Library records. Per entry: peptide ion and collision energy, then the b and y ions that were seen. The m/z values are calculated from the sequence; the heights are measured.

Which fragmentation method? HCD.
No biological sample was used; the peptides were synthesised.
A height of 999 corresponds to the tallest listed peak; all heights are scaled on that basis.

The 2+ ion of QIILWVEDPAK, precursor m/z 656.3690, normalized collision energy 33
- m/z = 147.113 | relInt = 245 | annotation = y1
- m/z = 218.150 | relInt = 95 | annotation = y2
- m/z = 242.150 | relInt = 391 | annotation = b2
- m/z = 315.203 | relInt = 999 | annotation = y3
- m/z = 355.234 | relInt = 164 | annotation = b3
- m/z = 430.230 | relInt = 186 | annotation = y4
- m/z = 559.272 | relInt = 406 | annotation = y5
- m/z = 658.341 | relInt = 477 | annotation = y6
- m/z = 844.420 | relInt = 641 | annotation = y7
- m/z = 957.504 | relInt = 423 | annotation = y8
- m/z = 1070.588 | relInt = 446 | annotation = y9

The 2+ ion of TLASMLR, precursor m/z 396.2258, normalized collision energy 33
- m/z = 175.119 | relInt = 293 | annotation = y1
- m/z = 215.139 | relInt = 134 | annotation = b2
- m/z = 288.203 | relInt = 19 | annotation = y2
- m/z = 419.243 | relInt = 44 | annotation = y3
- m/z = 506.276 | relInt = 226 | annotation = y4
- m/z = 577.313 | relInt = 999 | annotation = y5
- m/z = 690.397 | relInt = 54 | annotation = y6

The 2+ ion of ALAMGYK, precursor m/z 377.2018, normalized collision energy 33
- m/z = 147.113 | relInt = 631 | annotation = y1
- m/z = 185.128 | relInt = 999 | annotation = b2
- m/z = 256.166 | relInt = 33 | annotation = b3
- m/z = 310.176 | relInt = 266 | annotation = y2
- m/z = 367.198 | relInt = 400 | annotation = y3
- m/z = 498.238 | relInt = 289 | annotation = y4
- m/z = 569.275 | relInt = 448 | annotation = y5
- m/z = 682.359 | relInt = 77 | annotation = y6

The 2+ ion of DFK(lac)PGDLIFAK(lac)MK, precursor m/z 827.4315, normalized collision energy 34
- m/z = 147.113 | relInt = 101 | annotation = y1
- m/z = 263.103 | relInt = 108 | annotation = b2
- m/z = 278.153 | relInt = 71 | annotation = y2
- m/z = 463.219 | relInt = 518 | annotation = b3
- m/z = 478.269 | relInt = 179 | annotation = y3
- m/z = 549.307 | relInt = 201 | annotation = y4
- m/z = 596.326 | relInt = 55 | annotation = y10 2+
- m/z = 696.375 | relInt = 327 | annotation = y5
- m/z = 696.384 | relInt = 327 | annotation = y11 2+
- m/z = 809.459 | relInt = 133 | annotation = y6
- m/z = 922.543 | relInt = 92 | annotation = y7
- m/z = 1037.570 | relInt = 51 | annotation = y8
- m/z = 1094.591 | relInt = 107 | annotation = y9
- m/z = 1191.644 | relInt = 999 | annotation = y10

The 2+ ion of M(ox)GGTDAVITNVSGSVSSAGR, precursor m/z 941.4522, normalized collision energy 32
- m/z = 175.119 | relInt = 999 | annotation = y1
- m/z = 205.064 | relInt = 69 | annotation = b2
- m/z = 232.140 | relInt = 63 | annotation = y2
- m/z = 262.086 | relInt = 12 | annotation = b3
- m/z = 303.178 | relInt = 158 | annotation = y3
- m/z = 363.133 | relInt = 78 | annotation = b4
- m/z = 390.210 | relInt = 132 | annotation = y4
- m/z = 477.242 | relInt = 95 | annotation = y5
- m/z = 478.160 | relInt = 206 | annotation = b5
- m/z = 549.197 | relInt = 63 | annotation = b6
- m/z = 576.310 | relInt = 123 | annotation = y6
- m/z = 648.266 | relInt = 74 | annotation = b7
- m/z = 663.342 | relInt = 36 | annotation = y7
- m/z = 720.363 | relInt = 168 | annotation = y8
- m/z = 761.350 | relInt = 11 | annotation = b8
- m/z = 807.396 | relInt = 290 | annotation = y9
- m/z = 906.464 | relInt = 81 | annotation = y10
- m/z = 1020.507 | relInt = 223 | annotation = y11
- m/z = 1121.555 | relInt = 519 | annotation = y12
- m/z = 1162.541 | relInt = 23 | annotation = b12
- m/z = 1234.639 | relInt = 487 | annotation = y13
- m/z = 1333.707 | relInt = 223 | annotation = y14
- m/z = 1404.744 | relInt = 151 | annotation = y15
- m/z = 1620.819 | relInt = 22 | annotation = y17
- m/z = 1650.764 | relInt = 14 | annotation = b18

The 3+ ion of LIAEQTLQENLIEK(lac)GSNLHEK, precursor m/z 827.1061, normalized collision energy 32
- m/z = 147.113 | relInt = 287 | annotation = y1
- m/z = 227.175 | relInt = 999 | annotation = b2
- m/z = 276.155 | relInt = 144 | annotation = y2
- m/z = 298.213 | relInt = 277 | annotation = b3
- m/z = 364.190 | relInt = 90 | annotation = y6 2+
- m/z = 392.701 | relInt = 17 | annotation = y7 2+
- m/z = 413.214 | relInt = 469 | annotation = y3
- m/z = 427.255 | relInt = 143 | annotation = b4
- m/z = 492.759 | relInt = 20 | annotation = y8 2+
- m/z = 526.298 | relInt = 184 | annotation = y4
- m/z = 555.314 | relInt = 159 | annotation = b5
- m/z = 557.280 | relInt = 79 | annotation = y9 2+
- m/z = 613.822 | relInt = 65 | annotation = y10 2+
- m/z = 640.341 | relInt = 127 | annotation = y5
- m/z = 656.361 | relInt = 80 | annotation = b6
- m/z = 727.373 | relInt = 241 | annotation = y6
- m/z = 727.386 | relInt = 241 | annotation = y12 2+
- m/z = 769.445 | relInt = 37 | annotation = b7
- m/z = 784.395 | relInt = 788 | annotation = y7
- m/z = 791.907 | relInt = 93 | annotation = y13 2+
- m/z = 855.936 | relInt = 107 | annotation = y14 2+
- m/z = 897.504 | relInt = 28 | annotation = b8
- m/z = 912.479 | relInt = 40 | annotation = y15 2+
- m/z = 920.489 | relInt = 4 | annotation = b16 2+
- m/z = 963.002 | relInt = 235 | annotation = y16 2+
- m/z = 977.510 | relInt = 9 | annotation = b17 2+
- m/z = 984.511 | relInt = 250 | annotation = y8
- m/z = 1026.547 | relInt = 87 | annotation = b9
- m/z = 1091.553 | relInt = 56 | annotation = y18 2+
- m/z = 1113.553 | relInt = 675 | annotation = y9
- m/z = 1127.072 | relInt = 118 | annotation = y19 2+
- m/z = 1140.589 | relInt = 41 | annotation = b10
- m/z = 1183.614 | relInt = 41 | annotation = y20 2+
- m/z = 1226.638 | relInt = 283 | annotation = y10
- m/z = 1253.674 | relInt = 56 | annotation = b11
- m/z = 1339.722 | relInt = 63 | annotation = y11
- m/z = 1366.758 | relInt = 24 | annotation = b12
- m/z = 1453.765 | relInt = 38 | annotation = y12
- m/z = 1582.807 | relInt = 42 | annotation = y13
- m/z = 1695.916 | relInt = 3 | annotation = b14
- m/z = 1710.866 | relInt = 75 | annotation = y14

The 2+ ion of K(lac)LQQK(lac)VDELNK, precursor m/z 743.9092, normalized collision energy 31
- m/z = 147.113 | relInt = 837 | annotation = y1
- m/z = 261.156 | relInt = 617 | annotation = y2
- m/z = 314.207 | relInt = 766 | annotation = b2
- m/z = 359.193 | relInt = 43 | annotation = y6 2+
- m/z = 374.240 | relInt = 381 | annotation = y3
- m/z = 435.258 | relInt = 89 | annotation = b6 2+
- m/z = 442.266 | relInt = 320 | annotation = b3
- m/z = 459.251 | relInt = 53 | annotation = y7 2+
- m/z = 503.282 | relInt = 378 | annotation = y4
- m/z = 523.280 | relInt = 38 | annotation = y8 2+
- m/z = 557.293 | relInt = 49 | annotation = b8 2+
- m/z = 570.325 | relInt = 452 | annotation = b4
- m/z = 587.309 | relInt = 22 | annotation = y9 2+
- m/z = 618.309 | relInt = 999 | annotation = y5
- m/z = 670.856 | relInt = 18 | annotation = b10 2+
- m/z = 717.378 | relInt = 636 | annotation = y6
- m/z = 770.441 | relInt = 82 | annotation = b5
- m/z = 869.509 | relInt = 16 | annotation = b6
- m/z = 917.494 | relInt = 212 | annotation = y7
- m/z = 1045.552 | relInt = 295 | annotation = y8
- m/z = 1113.579 | relInt = 50 | annotation = b8
- m/z = 1173.611 | relInt = 545 | annotation = y9
- m/z = 1226.663 | relInt = 37 | annotation = b9
- m/z = 1286.695 | relInt = 56 | annotation = y10

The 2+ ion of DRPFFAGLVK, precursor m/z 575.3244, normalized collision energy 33
- m/z = 147.113 | relInt = 570 | annotation = y1
- m/z = 246.181 | relInt = 335 | annotation = y2
- m/z = 272.135 | relInt = 162 | annotation = b2
- m/z = 332.166 | relInt = 15 | annotation = b5 2+
- m/z = 359.265 | relInt = 40 | annotation = y3
- m/z = 367.685 | relInt = 93 | annotation = b6 2+
- m/z = 396.195 | relInt = 112 | annotation = b7 2+
- m/z = 416.287 | relInt = 61 | annotation = y4
- m/z = 439.760 | relInt = 63 | annotation = y8 2+
- m/z = 452.737 | relInt = 24 | annotation = b8 2+
- m/z = 487.324 | relInt = 40 | annotation = y5
- m/z = 516.257 | relInt = 28 | annotation = b4
- m/z = 517.811 | relInt = 357 | annotation = y9 2+
- m/z = 634.392 | relInt = 37 | annotation = y6
- m/z = 663.325 | relInt = 101 | annotation = b5
- m/z = 734.362 | relInt = 67 | annotation = b6
- m/z = 781.461 | relInt = 24 | annotation = y7
- m/z = 791.383 | relInt = 906 | annotation = b7
- m/z = 878.513 | relInt = 171 | annotation = y8
- m/z = 904.468 | relInt = 999 | annotation = b8
- m/z = 1003.536 | relInt = 367 | annotation = b9

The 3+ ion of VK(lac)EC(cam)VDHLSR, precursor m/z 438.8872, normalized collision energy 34
- m/z = 175.119 | relInt = 999 | annotation = y1
- m/z = 256.651 | relInt = 71 | annotation = y4 2+
- m/z = 262.151 | relInt = 140 | annotation = y2
- m/z = 300.192 | relInt = 67 | annotation = b2
- m/z = 375.235 | relInt = 203 | annotation = y3
- m/z = 512.294 | relInt = 401 | annotation = y4
- m/z = 627.321 | relInt = 250 | annotation = y5
- m/z = 726.389 | relInt = 172 | annotation = y6

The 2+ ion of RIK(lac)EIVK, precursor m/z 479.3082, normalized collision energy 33
- m/z = 147.113 | relInt = 535 | annotation = y1
- m/z = 246.181 | relInt = 216 | annotation = y2
- m/z = 270.192 | relInt = 29 | annotation = b2
- m/z = 300.179 | relInt = 139 | annotation = b4 2+
- m/z = 356.721 | relInt = 24 | annotation = b5 2+
- m/z = 359.265 | relInt = 49 | annotation = y3
- m/z = 470.309 | relInt = 125 | annotation = b3
- m/z = 488.308 | relInt = 10 | annotation = y4
- m/z = 599.351 | relInt = 999 | annotation = b4
- m/z = 688.424 | relInt = 13 | annotation = y5
- m/z = 712.435 | relInt = 838 | annotation = b5
- m/z = 801.508 | relInt = 10 | annotation = y6
- m/z = 811.504 | relInt = 535 | annotation = b6

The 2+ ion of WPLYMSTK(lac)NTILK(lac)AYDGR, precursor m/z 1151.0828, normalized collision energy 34
- m/z = 175.119 | relInt = 333 | annotation = y1
- m/z = 232.140 | relInt = 999 | annotation = y2
- m/z = 284.139 | relInt = 244 | annotation = b2
- m/z = 347.167 | relInt = 141 | annotation = y3
- m/z = 397.223 | relInt = 577 | annotation = b3
- m/z = 510.231 | relInt = 257 | annotation = y4
- m/z = 560.287 | relInt = 183 | annotation = b4
- m/z = 581.268 | relInt = 360 | annotation = y5
- m/z = 781.384 | relInt = 325 | annotation = y6
- m/z = 894.468 | relInt = 425 | annotation = y7
- m/z = 1007.552 | relInt = 194 | annotation = y8
- m/z = 1108.600 | relInt = 268 | annotation = y9
- m/z = 1222.643 | relInt = 445 | annotation = y10
- m/z = 1422.759 | relInt = 255 | annotation = y11
- m/z = 1523.806 | relInt = 336 | annotation = y12
- m/z = 1610.838 | relInt = 543 | annotation = y13
- m/z = 1741.879 | relInt = 367 | annotation = y14
- m/z = 1904.942 | relInt = 219 | annotation = y15

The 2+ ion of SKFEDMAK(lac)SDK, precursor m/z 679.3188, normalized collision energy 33
- m/z = 147.113 | relInt = 59 | annotation = y1
- m/z = 216.134 | relInt = 403 | annotation = b2
- m/z = 262.140 | relInt = 61 | annotation = y2
- m/z = 349.172 | relInt = 208 | annotation = y3
- m/z = 363.203 | relInt = 176 | annotation = b3
- m/z = 492.245 | relInt = 56 | annotation = b4
- m/z = 549.288 | relInt = 213 | annotation = y4
- m/z = 607.272 | relInt = 54 | annotation = b5
- m/z = 620.325 | relInt = 154 | annotation = y5
- m/z = 635.803 | relInt = 135 | annotation = y10 2+
- m/z = 738.313 | relInt = 24 | annotation = b6
- m/z = 751.365 | relInt = 216 | annotation = y6
- m/z = 809.350 | relInt = 26 | annotation = b7
- m/z = 866.392 | relInt = 328 | annotation = y7
- m/z = 995.435 | relInt = 464 | annotation = y8
- m/z = 1009.466 | relInt = 18 | annotation = b8
- m/z = 1142.503 | relInt = 999 | annotation = y9
- m/z = 1211.525 | relInt = 33 | annotation = b10

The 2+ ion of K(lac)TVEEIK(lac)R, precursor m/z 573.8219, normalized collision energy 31
- m/z = 175.119 | relInt = 413 | annotation = y1
- m/z = 302.171 | relInt = 504 | annotation = b2
- m/z = 330.166 | relInt = 32 | annotation = b5 2+
- m/z = 373.706 | relInt = 28 | annotation = y5 2+
- m/z = 375.235 | relInt = 111 | annotation = y2
- m/z = 401.239 | relInt = 117 | annotation = b3
- m/z = 423.240 | relInt = 35 | annotation = y6 2+
- m/z = 486.766 | relInt = 26 | annotation = b7 2+
- m/z = 488.319 | relInt = 216 | annotation = y3
- m/z = 530.282 | relInt = 48 | annotation = b4
- m/z = 617.362 | relInt = 502 | annotation = y4
- m/z = 746.404 | relInt = 623 | annotation = y5
- m/z = 772.409 | relInt = 42 | annotation = b6
- m/z = 845.473 | relInt = 999 | annotation = y6
- m/z = 946.520 | relInt = 528 | annotation = y7

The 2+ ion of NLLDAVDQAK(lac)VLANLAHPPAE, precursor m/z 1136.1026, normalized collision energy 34
- m/z = 228.134 | relInt = 577 | annotation = b2
- m/z = 316.150 | relInt = 116 | annotation = y3
- m/z = 341.218 | relInt = 222 | annotation = b3
- m/z = 413.203 | relInt = 999 | annotation = y4
- m/z = 550.262 | relInt = 214 | annotation = y5
- m/z = 1032.547 | relInt = 212 | annotation = y10
- m/z = 1331.732 | relInt = 118 | annotation = y12
- m/z = 1402.769 | relInt = 163 | annotation = y13
- m/z = 1645.854 | relInt = 135 | annotation = y15